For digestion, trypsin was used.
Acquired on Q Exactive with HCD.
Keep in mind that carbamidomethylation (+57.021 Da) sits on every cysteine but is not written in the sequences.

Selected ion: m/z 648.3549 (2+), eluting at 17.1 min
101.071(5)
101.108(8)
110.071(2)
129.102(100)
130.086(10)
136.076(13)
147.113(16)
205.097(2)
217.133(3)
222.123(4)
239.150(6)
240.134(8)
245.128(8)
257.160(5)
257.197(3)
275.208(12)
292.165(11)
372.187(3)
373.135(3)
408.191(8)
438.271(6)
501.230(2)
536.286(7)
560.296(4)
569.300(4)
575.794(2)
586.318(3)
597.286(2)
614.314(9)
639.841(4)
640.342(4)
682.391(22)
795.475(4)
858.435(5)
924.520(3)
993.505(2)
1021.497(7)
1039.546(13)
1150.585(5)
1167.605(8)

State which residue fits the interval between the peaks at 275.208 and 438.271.
Taking the difference yields 163.063, in agreement with tyrosine (Y), residue mass 163.063.

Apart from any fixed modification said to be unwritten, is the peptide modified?
Nope.

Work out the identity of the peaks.
147.113 -> y(1) +K, 275.208 -> y(2) +K, 438.271 -> y(3) +Y, 682.391 -> y(5) +PF, 795.475 -> y(6) +I, 924.520 -> y(7) +E, 1039.546 -> y(8) +D, 1167.605 -> y(9) +Q, 257.160 -> b(2) +KQ, 372.187 -> b(3) +D, 501.230 -> b(4) +E, 614.314 -> b(5) +I, 858.435 -> b(7) +PF, 1021.497 -> b(8) +Y, 129.102 -> y(1)-H2O, 130.086 -> y(1)-NH3, 257.197 -> y(2)-H2O, 1150.585 -> y(9)-NH3, 575.794 -> y(9)-NH3^2, 239.150 -> b(2)-H2O, 240.134 -> b(2)-NH3, 597.286 -> b(5)-NH3, 101.108 -> a(1), 586.318 -> a(5), 993.505 -> a(8), 639.841 -> p-NH3^2, 217.133 -> int. PF-CO, 245.128 -> int. PF, 292.165 -> int. YK, 373.135 -> int. QDE, 408.191 -> int. PFY, 536.286 -> int. PFYK, 101.071 -> Q immonium, 136.076 -> Y immonium, 640.342 -> p-NH3^2 M+1

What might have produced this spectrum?
KQDEIPFYKK, 99%

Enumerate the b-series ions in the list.
b2, b3, b4, b5, b7 and b8.

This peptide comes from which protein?
NADH dehydrogenase (Quinone) (Cthe_0429, A3DCI8, Acetivibrio thermocellus), residues 132 to 141.

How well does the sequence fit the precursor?
The calculated value is m/z 648.3533, and the resulting error is +2.4 ppm.